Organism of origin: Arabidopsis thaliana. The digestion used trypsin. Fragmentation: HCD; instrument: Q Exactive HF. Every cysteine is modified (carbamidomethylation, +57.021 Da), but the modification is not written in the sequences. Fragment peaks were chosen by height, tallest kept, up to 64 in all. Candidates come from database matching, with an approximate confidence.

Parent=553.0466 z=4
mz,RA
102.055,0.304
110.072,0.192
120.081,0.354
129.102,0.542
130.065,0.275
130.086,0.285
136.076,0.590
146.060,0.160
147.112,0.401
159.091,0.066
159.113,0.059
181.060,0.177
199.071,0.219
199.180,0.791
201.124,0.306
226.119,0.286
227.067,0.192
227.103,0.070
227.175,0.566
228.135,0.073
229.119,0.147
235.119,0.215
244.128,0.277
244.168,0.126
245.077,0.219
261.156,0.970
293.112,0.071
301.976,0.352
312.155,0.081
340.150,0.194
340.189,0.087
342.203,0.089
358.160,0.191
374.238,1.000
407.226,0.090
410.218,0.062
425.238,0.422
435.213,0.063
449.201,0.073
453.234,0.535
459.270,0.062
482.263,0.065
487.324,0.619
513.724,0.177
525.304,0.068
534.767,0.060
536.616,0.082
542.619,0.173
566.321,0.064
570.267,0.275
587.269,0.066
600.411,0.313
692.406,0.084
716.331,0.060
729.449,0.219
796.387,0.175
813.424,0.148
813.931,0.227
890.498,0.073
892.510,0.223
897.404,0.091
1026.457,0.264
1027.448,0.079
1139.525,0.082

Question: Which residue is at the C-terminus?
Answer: Lysine, K.

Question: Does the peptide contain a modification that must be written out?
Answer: No modification to report.

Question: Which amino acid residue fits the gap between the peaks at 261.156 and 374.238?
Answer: Here the gap is 113.082, a match for leucine or isoleucine (L/I) with its residue mass of 113.084.

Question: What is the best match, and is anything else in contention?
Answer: EDLIIPHQHSFYELIINK (prob. 0.99)

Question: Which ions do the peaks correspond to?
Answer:
147.112  y1
261.156  y2
374.238  y3
487.324  y4
244.168  y4(2+)
600.411  y5
729.449  y6
892.510  y7
813.424  y13(2+)
542.619  y13(3+)
245.077  b2
358.160  b3
129.102  y1-H2O
130.086  y1-NH3
244.128  y2-NH3
227.067  b2-H2O
340.150  b3-H2O
453.234  b4-H2O
566.321  b5-H2O
796.387  b13-H2O(2+)
102.055  a1
199.180  int. LI-CO
201.124  int. DL-CO
227.175  int. LI
228.135  int. IN
229.119  int. DL
235.119  int. PH
293.112  int. YE
342.203  int. DLI
587.269  int. PHQHS
110.072  immonium H
120.081  immonium F
136.076  immonium Y
813.931  y13(2+) iso1